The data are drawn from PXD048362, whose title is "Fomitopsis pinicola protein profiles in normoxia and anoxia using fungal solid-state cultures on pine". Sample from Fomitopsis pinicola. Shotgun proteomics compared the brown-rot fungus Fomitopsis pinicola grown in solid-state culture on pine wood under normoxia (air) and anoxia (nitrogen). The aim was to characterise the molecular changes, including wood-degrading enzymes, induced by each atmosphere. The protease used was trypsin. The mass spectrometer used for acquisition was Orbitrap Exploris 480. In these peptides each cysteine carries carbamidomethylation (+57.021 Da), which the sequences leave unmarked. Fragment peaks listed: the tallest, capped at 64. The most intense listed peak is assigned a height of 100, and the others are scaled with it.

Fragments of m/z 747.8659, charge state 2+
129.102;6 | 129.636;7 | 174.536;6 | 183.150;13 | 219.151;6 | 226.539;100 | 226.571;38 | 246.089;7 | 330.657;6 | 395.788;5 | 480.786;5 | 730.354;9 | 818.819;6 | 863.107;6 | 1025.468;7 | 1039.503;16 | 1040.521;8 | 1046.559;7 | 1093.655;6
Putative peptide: MNPISGIASEGYAGK [0.60]
Neutral mass: 1493.717 Da
Fragment annotation: y11 (1039.503); b2 (246.089); y1-H2O (129.102)